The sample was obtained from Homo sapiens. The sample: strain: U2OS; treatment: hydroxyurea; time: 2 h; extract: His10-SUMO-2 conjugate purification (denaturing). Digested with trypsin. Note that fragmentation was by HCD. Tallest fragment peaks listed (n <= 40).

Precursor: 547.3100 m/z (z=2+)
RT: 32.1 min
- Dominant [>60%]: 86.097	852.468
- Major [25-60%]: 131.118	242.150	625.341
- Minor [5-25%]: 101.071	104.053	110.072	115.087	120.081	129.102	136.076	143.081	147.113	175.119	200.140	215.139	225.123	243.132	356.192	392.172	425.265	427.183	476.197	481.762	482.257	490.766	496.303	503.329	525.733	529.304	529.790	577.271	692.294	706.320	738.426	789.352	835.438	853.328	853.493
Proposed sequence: LQNIEAHLR
Assignment confidence: high, 99%
Chemical formula: C47H80N16O14
Calculated monoisotopic mass: 1092.6040 Da
Cleavages seen: 7 of 8
Precursor neutral mass: 1092.605 Da
Ions assigned: 175.119 [y1]; 425.265 [y3]; 496.303 [y4]; 625.341 [y5]; 738.426 [y6]; 852.468 [y7]; 490.766 [y8²⁺]; 242.150 [b2]; 356.192 [b3]; 835.438 [y7-NH3]; 481.762 [y8-H2O²⁺]; 482.257 [y8-NH3²⁺]; 225.123 [b2-NH3]; 215.139 [IE-CO internal]; 243.132 [IE internal]; 86.097 [imm. L/I]; 101.071 [imm. Q]; 110.072 [imm. H]